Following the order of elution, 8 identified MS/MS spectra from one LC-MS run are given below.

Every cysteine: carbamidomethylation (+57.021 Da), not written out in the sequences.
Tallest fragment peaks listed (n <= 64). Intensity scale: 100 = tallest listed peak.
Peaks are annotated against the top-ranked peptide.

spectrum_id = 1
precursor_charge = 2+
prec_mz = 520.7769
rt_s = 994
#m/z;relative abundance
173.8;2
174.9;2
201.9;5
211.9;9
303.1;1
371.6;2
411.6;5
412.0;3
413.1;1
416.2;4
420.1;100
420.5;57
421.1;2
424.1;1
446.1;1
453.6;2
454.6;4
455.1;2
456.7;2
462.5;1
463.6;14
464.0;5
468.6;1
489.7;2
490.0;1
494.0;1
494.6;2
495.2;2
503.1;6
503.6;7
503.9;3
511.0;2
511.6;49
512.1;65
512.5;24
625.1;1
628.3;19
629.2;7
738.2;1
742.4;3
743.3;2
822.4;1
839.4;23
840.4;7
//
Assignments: y1 174.9, b2 201.9, y2 303.1, y3 416.2, y7++ 420.1, y8++ 463.6, precursor-H2O++ 511.6, b6 625.1, y5 628.3, y5 13C 629.2, b7 738.2, y6 742.4, y6 13C 743.3, y7 839.4, y7 13C 840.4
Ranked matches:
* NSPNPDIKR (confidence 99%)

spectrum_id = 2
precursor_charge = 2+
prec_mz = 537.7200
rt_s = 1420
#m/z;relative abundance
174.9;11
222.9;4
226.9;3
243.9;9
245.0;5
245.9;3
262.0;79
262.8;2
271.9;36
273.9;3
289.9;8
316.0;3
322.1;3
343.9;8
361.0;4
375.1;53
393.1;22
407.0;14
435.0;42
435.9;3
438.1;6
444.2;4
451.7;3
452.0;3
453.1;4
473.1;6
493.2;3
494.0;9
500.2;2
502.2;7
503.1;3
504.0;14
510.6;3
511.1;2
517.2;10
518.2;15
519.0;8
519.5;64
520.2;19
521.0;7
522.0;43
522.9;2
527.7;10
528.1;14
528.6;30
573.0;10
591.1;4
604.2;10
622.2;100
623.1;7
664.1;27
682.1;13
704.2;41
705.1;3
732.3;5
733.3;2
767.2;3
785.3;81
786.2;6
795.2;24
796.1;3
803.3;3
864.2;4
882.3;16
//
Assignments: y1 174.9, y2 or a2 262.0, b2-H2O 271.9, b2 289.9, y3 375.1, y6++ 393.1, b3-H2O 435.0, b3-H2O 13C 435.9, b3 453.1, y7++ 473.1, y4-H2O 517.2, y4-NH3 518.2, b4-H2O 522.0, b4-H2O 13C 522.9, precursor-H2O++ 528.6, y5-H2O 604.2, y5 622.2, y5 13C 623.1, b5-H2O 682.1, y6-H2O 767.2, y6 785.3, y6 13C 786.2, b6-H2O 795.2, b6-H2O 13C 796.1, b7-H2O 882.3
Ranked matches:
* ECYSCLSR (confidence 99%)

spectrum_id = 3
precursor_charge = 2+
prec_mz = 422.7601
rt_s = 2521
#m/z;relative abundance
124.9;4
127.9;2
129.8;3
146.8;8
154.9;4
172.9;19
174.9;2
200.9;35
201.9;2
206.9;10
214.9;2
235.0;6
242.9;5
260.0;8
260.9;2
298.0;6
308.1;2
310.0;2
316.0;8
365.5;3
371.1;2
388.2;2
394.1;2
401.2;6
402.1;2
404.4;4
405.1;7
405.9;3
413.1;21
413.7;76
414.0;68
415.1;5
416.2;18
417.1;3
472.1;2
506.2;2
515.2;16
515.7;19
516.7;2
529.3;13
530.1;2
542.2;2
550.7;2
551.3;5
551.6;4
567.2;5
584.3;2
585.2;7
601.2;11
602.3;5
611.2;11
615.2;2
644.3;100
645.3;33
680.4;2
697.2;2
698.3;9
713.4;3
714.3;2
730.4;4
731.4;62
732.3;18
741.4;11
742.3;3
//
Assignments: a2 172.9, b2 200.9, y2 260.0, b3-H2O 298.0, b3 316.0, a4 401.2, precursor-H2O++ 413.7, y4 416.2, y4 13C 417.1, y5 529.3, y5 13C 530.1, b6-H2O 567.2, b6 585.2, y6 644.3, y6 13C 645.3, b7-H2O 680.4, b7 698.3, y7 731.4, y7 13C 732.3
Ranked matches:
* LSDLGVIK (confidence 99%)

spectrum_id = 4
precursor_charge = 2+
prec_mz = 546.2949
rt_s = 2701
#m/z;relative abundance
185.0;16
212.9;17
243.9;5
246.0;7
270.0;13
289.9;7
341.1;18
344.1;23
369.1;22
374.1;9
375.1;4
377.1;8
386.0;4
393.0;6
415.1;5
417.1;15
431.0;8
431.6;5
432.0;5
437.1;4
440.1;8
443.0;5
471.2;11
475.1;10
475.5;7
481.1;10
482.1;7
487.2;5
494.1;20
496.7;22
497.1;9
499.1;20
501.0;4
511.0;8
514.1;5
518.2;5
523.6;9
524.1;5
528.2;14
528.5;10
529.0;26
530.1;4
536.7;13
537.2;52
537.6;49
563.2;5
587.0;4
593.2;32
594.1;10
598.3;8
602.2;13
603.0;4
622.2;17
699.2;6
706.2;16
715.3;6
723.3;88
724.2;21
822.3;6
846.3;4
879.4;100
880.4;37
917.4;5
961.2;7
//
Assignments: a2 185.0, b2 212.9, b3 270.0, y2 289.9, a4 341.1, b4 369.1, y3 437.1, y8++ 440.1, y4 494.1, y9++ 496.7, precursor-H2O++ 537.2, b6 598.3, y5 622.2, y6-NH3 706.2, y6 723.3, y6 13C 724.2, y7 822.3, y8 879.4, y8 13C 880.4, b9 917.4
Ranked matches:
* VLGVTQGFDR (confidence 99%)

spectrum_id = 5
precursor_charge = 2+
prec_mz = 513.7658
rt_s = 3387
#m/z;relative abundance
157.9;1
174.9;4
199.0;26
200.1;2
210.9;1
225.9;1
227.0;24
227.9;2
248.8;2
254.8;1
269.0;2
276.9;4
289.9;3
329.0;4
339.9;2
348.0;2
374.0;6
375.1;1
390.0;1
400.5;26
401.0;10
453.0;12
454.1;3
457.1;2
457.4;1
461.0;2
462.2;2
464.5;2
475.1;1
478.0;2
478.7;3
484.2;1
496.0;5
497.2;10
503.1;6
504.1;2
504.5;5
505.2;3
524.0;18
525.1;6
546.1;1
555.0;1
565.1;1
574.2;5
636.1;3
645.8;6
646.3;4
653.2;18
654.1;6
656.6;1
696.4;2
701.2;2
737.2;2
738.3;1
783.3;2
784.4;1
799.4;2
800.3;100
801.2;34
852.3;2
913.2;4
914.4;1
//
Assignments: y1 174.9, a2 199.0, b2 227.0, y2 289.9, b3 374.0, b3 13C 375.1, y6++ 400.5, y3 453.0, y3 13C 454.1, y7++ 457.1, b4 503.1, b4 13C 504.1, precursor-H2O++ 504.5, y4 524.0, y4 13C 525.1, b5 574.2, y5-NH3 636.1, y5 653.2, y5 13C 654.1, b6 737.2, b6 13C 738.3, y6 800.3, y6 13C 801.2, y7 913.2, y7 13C 914.4
Ranked matches:
* LLFEAYDR (confidence 99%)

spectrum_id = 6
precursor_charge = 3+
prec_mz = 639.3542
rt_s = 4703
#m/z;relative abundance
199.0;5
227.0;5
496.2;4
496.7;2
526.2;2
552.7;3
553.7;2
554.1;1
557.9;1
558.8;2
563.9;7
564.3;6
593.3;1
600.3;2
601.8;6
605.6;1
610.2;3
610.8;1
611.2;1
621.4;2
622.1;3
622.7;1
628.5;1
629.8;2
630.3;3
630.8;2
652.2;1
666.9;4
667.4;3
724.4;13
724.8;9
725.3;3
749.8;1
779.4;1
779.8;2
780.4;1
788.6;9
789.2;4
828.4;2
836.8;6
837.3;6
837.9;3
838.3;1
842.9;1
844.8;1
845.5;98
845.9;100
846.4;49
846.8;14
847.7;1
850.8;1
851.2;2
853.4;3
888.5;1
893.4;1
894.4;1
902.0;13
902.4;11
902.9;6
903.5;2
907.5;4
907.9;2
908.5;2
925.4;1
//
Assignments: b2 227.0, y8++ 496.2, y11++ 666.9, y12++ 724.4, y13++ 788.6, y14++ 845.9, y15++ 902.0, b8-H2O 907.5
Ranked matches:
* LLNQDIIDLYDRVPTK (confidence 99%)

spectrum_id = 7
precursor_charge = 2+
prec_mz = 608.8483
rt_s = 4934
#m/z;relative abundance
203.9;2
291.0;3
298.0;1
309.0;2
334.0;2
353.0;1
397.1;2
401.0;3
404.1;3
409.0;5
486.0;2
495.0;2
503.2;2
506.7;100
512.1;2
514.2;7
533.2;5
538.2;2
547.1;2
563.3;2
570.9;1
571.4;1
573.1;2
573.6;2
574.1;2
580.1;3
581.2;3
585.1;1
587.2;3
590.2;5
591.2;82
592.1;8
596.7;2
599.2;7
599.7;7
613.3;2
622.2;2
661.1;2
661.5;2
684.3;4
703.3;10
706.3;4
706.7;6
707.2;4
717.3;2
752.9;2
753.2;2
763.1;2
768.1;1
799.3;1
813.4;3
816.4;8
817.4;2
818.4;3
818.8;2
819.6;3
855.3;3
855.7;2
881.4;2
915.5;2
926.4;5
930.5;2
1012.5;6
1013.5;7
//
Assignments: y3 291.0, b4 401.0, y4 404.1, y10++ 506.7, b5 514.2, y5 533.2, y6-NH3 587.2, precursor-H2O++ 599.7, b7 684.3, y7 703.3, b8 813.4, y8 816.4, y8 13C 817.4, y9 915.5, b9 926.4, y10 1012.5, b10 1013.5
Ranked matches:
* GFPVIVAELSGK (confidence 99%)
Protein match: N-acetyltransferase (HFO42_20970, A0AAJ1EJ67)

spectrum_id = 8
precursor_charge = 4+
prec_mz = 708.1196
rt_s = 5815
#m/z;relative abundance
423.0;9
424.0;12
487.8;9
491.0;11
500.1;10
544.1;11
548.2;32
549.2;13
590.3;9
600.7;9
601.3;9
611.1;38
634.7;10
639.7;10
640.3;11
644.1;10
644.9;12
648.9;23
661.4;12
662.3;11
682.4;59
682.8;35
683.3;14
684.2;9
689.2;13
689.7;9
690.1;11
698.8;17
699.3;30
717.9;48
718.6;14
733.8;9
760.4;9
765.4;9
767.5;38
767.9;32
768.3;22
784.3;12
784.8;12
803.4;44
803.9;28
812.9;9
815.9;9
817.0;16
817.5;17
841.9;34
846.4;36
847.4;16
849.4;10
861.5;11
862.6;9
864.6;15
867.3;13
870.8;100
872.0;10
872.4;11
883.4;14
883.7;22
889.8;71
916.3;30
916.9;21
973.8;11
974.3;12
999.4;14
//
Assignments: b4 423.0, y16+++ 611.1, b13++ 648.9, y11++ 682.4, y12++ 717.9, b15++ 733.8, y13++ 767.5, y22+++ 803.4, y14++ 817.0, y23+++ 841.9, y7 846.4, y7 13C 847.4, y24+++ 870.8, y25+++ 889.8, y16++ 916.3, y17++ 973.8, b10 999.4
Ranked matches:
* YGSDGGPLHDPTVVAYLLKPELFQGR (confidence 99%)

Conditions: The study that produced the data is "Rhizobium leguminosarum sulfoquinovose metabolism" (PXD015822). Organism of origin: Rhizobium cf. leguminosarum. The study examines how Rhizobium leguminosarum metabolises sulfoquinovose by comparing whole-cell proteomes of cultures grown with and without sulfoquinovose. Five biological replicates per growth condition were analysed by label-free quantification. Whole-cell lysates in SDS buffer, acetone precipitation, urea/thiourea resuspension, TCEP reduction, chloroacetamide alkylation, overnight trypsin digestion, C18 StageTip cleanup; label-free DDA on LTQ Orbitrap Elite. Conditions of this sample: material: whole cell lysate; treatment: sulfoquinovose. The proteins had been digested by trypsin. Instrument = LTQ Orbitrap Elite; fragmentation = CID. Expect fragment mass errors of up to 0.5 m/z.